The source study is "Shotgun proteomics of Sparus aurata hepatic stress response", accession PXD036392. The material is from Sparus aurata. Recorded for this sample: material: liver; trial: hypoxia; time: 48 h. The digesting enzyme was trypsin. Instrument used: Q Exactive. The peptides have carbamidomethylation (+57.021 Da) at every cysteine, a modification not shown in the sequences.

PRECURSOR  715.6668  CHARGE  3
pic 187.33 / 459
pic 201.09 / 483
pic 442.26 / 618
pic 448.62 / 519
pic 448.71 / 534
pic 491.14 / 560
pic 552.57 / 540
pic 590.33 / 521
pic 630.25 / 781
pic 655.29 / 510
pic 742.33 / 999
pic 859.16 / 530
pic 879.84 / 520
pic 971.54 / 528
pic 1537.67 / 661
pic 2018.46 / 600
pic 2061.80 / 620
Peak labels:
  655.29 y5
  742.33 y6
  201.09 b2
  630.25 b6-H2O
First choice: EAFDNAIAELDTLSEESYK
Probability correct: 0.60
Close rivals: another sequence or form (prob. 0.40)